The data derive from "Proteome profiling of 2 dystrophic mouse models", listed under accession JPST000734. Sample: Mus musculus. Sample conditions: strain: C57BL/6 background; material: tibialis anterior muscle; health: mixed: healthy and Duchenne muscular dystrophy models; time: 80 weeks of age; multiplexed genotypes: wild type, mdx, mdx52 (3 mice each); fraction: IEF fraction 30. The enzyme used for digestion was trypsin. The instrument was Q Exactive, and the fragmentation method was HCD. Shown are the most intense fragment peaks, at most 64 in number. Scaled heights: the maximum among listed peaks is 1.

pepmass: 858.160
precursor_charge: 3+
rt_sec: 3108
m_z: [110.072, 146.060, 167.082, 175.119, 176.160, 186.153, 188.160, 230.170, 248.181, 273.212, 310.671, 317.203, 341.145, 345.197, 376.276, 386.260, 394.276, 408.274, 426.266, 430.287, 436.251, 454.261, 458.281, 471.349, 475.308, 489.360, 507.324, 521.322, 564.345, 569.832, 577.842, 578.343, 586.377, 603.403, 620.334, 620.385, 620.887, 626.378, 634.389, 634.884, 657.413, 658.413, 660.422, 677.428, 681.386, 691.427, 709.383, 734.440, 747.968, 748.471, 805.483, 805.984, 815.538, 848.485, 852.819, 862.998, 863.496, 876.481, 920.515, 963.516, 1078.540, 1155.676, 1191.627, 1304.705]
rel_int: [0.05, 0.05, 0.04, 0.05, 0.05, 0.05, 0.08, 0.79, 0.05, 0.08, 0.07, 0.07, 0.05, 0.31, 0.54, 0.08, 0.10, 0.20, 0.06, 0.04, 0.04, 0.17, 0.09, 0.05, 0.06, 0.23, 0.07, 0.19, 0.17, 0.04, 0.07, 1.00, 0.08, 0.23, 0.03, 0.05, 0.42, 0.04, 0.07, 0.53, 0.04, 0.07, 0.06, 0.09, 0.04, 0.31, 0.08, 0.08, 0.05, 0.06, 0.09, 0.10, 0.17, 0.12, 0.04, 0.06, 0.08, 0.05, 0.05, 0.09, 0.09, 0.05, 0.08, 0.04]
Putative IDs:
#1 [+229.1629]-DLK[+229.1629]PENILLDDNMNIK[+229.1629] 99%
PTMs: a TMT 6/10/11-plex tag on the N-terminus, a TMT 6/10/11-plex tag on K3 and a TMT 6/10/11-plex tag on K16
Theoretical neutral mass: 2571.4551 Da
Backbone bonds with an ion: 14 of 15
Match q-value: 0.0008
Order not fixed by the main ion series: P4-E5
Peak annotations: y1 376.276, y2 489.360, y3 603.403, y4 734.440, y5 848.485, y6 963.516, y7 1078.540, y8 1191.627, y9 1304.705, b1 345.197, b2 458.281, b3 815.538, b3++ 408.274, b5++ 521.322, b6 1155.676, b6++ 578.343, b7++ 634.884, b8++ 691.427, b9++ 747.968, b10++ 805.483, b11++ 862.998, y2-H2O 471.349, y3-NH3 586.377, b6-NH3++ 569.832, a1 317.203, a2 430.287, internal-PEN 341.145, tag ion 230.170, b9++ isotope 748.471, b10++ isotope 805.984, b11++ isotope 863.496